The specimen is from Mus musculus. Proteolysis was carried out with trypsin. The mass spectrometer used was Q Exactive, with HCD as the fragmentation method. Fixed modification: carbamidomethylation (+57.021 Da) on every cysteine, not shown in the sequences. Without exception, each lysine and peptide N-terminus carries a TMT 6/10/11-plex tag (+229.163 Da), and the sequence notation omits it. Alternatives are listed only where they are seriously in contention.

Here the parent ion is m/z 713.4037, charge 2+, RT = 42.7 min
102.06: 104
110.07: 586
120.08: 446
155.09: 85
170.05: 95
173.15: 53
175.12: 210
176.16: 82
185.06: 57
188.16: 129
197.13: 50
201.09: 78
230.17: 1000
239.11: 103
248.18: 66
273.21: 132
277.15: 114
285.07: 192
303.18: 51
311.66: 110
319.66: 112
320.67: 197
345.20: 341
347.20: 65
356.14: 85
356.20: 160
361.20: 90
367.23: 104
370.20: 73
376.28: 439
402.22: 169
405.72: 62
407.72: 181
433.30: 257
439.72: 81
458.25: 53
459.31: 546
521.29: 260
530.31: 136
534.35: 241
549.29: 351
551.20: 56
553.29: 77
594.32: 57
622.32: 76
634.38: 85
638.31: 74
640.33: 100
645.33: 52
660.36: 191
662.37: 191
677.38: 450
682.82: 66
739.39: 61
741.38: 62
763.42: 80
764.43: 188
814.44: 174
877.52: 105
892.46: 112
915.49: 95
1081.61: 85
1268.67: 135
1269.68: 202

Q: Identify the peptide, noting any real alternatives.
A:
  DGFLTETGK, 99%

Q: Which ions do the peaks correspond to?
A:
102.06 imm. E
120.08 imm. F
230.17 tag ion
345.20 b1
376.28 y1
402.22 b2
433.30 y2
521.29 a3
534.35 y3
549.29 b3
634.38 a4
662.37 b4
763.42 b5
764.43 y5
877.52 y6
892.46 b6
1081.61 y8

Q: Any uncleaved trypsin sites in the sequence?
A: No, none.

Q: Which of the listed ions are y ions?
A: y1, y2, y3, y5, y6 and y8.

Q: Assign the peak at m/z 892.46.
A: Assignment for m/z 892.46: b6, i.e. the first 6 residues (DGFLTE), charge 1+.